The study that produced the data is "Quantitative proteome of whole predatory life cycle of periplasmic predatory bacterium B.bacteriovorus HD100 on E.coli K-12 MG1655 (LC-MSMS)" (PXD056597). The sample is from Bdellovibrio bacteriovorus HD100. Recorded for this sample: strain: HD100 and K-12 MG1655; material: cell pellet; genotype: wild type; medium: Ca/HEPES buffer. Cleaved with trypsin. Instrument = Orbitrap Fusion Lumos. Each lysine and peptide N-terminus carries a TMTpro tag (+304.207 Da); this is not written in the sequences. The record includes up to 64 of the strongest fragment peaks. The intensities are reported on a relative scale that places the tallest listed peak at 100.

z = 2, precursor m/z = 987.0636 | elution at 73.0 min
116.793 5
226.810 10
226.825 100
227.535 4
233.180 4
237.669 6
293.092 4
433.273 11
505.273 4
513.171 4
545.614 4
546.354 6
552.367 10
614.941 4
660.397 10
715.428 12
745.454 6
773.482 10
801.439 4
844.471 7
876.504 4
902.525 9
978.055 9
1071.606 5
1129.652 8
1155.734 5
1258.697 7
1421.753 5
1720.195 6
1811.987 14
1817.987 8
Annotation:
552.367: y2 +TK
715.428: y3 +Y
844.471: y4 +E
1071.606: y6 +NL
433.273: b1 +Q
546.354: b2 +L
660.397: b3 +N
773.482: b4 +I
902.525: b5 +E
1129.652: b7 +NL
1258.697: b8 +E
1421.753: b9 +Y
978.055: parent-H2O^2+
Likeliest peptide: QLNIENLEYTK
P(correct): 99%
Runners-up: none found
Theoretical neutral mass: 1972.1126 Da
Precursor error: +0.0 ppm
Matched intensity: 36%
Bonds covered: 8 of 10
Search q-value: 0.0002
Taxon: Bdellovibrio bacteriovorus
Order not fixed by the main ion series: N6-L7, T10-K11